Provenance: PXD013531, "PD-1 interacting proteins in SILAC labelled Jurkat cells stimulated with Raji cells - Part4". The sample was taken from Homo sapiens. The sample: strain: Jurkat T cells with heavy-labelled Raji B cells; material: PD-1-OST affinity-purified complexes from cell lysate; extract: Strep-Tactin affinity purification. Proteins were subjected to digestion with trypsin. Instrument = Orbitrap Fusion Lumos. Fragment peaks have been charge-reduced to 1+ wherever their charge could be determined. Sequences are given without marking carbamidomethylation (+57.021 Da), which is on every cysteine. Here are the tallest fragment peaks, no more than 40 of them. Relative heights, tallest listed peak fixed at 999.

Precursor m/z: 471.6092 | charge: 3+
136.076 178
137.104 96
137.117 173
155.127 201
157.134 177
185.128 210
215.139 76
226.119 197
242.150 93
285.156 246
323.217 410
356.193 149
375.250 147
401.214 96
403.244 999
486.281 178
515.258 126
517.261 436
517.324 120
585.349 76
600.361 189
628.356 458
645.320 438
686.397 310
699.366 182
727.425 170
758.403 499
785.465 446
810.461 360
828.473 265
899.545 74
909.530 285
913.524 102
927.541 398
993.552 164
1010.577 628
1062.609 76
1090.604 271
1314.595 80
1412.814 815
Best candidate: R(+10)VHPQVTVYPAK(+8), probability 0.99
Calculated mass: 1411.8055 Da; Explained intensity: 71%; Bond coverage: 8 of 11; Organism: Homo sapiens; Precursor neutral mass: 1411.806 Da; Order taken from the database: R1-H3, P10-A11
Labelled peaks:
155.127 y1
323.217 y3
486.281 y4
585.349 y5
686.397 y6
785.465 y7
913.524 y8
1010.577 y9
403.244 b3
628.356 b5
727.425 b6
828.473 b7
927.541 b8
1090.604 b9
137.117 y1-H2O
993.552 y9-NH3
810.461 b7-H2O
909.530 b8-H2O
375.250 a3
600.361 a5
899.545 a8
1062.609 a9
1412.814 precursor
226.119 int. PQ
136.076 imm(Y)